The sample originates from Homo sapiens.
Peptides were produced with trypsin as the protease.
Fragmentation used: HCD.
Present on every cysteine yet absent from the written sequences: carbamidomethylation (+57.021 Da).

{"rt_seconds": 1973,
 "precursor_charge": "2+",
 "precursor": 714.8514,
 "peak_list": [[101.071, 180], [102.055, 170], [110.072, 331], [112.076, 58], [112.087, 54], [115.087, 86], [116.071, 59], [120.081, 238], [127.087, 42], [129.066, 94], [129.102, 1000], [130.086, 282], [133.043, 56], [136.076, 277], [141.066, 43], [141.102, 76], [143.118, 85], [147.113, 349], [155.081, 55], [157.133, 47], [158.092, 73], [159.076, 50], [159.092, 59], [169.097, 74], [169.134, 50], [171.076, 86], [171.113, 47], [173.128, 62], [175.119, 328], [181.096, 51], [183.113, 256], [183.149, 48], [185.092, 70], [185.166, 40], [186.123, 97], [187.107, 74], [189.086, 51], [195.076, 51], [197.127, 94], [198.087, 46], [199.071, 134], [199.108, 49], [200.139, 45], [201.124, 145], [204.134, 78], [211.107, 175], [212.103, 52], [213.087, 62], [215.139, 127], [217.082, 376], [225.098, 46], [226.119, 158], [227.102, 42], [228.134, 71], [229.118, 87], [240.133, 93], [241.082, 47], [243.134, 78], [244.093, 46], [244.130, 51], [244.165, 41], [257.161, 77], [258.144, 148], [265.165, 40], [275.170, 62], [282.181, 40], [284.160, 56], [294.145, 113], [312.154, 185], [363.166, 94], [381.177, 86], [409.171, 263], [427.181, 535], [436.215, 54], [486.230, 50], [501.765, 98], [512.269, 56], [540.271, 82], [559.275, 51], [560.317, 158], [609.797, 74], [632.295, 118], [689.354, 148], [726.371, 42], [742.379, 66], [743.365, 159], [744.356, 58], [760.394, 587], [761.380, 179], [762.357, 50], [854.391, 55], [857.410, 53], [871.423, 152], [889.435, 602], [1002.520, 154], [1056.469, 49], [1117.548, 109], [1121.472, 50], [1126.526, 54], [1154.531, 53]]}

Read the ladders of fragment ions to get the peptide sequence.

The precursor, m/z 714.8514 with charge state 2+, has neutral mass 1427.688 Da.

We read the y series from the C-terminus, starting from water plus a proton (19.018):
y1 147.113: +128.095 = K
y2 275.170: +128.057 = Q
y4 560.317: +285.147 = a gap that fits E + R, or V + W (order open)
y5 689.354: +129.037 = E
y6 760.394: +71.040 = A
y7 889.435: +129.041 = E
y8 1002.520: +113.085 = L/I
y9 1117.548: +115.028 = D
Final y -> MH+: 311.15 = residues left unassigned

From the N-terminus, the b series, with one proton (1.007) as its origin:
b? 211.107: +210.100 = residues left unassigned
b? 312.154: +101.047 = T
b? 427.181: +115.027 = D
b? 540.271: +113.090 = L/I
b? 1154.531: +614.260 = residues left unassigned
Last b ion to whole peptide (MH+, less water): 256.15 = a gap that fits K + Q (order open)

Putting the steps together: [210.100 Da]TDLEAE[285.147 Da]QK. This is not a full sequence. Leu and Ile weigh the same, so both are written L.

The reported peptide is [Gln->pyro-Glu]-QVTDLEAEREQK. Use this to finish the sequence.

The gap of 210.100 is [Gln->pyro-Glu]-QV, calculated 210.100.
The gap of 285.147 is RE, calculated 285.144.
The whole peptide comes to 1427.689 Da, against 1427.688 measured.

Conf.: 0.99
Ion assignments: 147.113 [y(1)], 275.170 [y(2)], 560.317 [y(4)], 689.354 [y(5)], 760.394 [y(6)], 889.435 [y(7)], 1002.520 [y(8)], 501.765 [y(8)++], 1117.548 [y(9)], 559.275 [y(9)++], 609.797 [y(10)++], 211.107 [b(2)], 312.154 [b(3)], 427.181 [b(4)], 540.271 [b(5)], 1154.531 [b(10)], 129.102 [y(1)-H2O], 130.086 [y(1)-NH3], 257.161 [y(2)-H2O], 258.144 [y(2)-NH3], 742.379 [y(6)-H2O], 743.365 [y(6)-NH3], 871.423 [y(7)-H2O], 436.215 [y(7)-H2O++], 294.145 [b(3)-H2O], 409.171 [b(4)-H2O], 183.113 [a(2)], 284.160 [a(3)], 512.269 [a(5)], 173.128 [int(VT-CO)], 189.086 [int(TD-CO)], 199.071 [int(TD-H2O)], 201.124 [int(VT)], 215.139 [int(LE-CO)], 217.082 [int(TD)], 229.118 [int(DL)], 243.134 [int(LE)], 486.230 [int(EAER)], 101.071 [imm Q], 102.055 [imm E], 112.087 [imm R-NH3]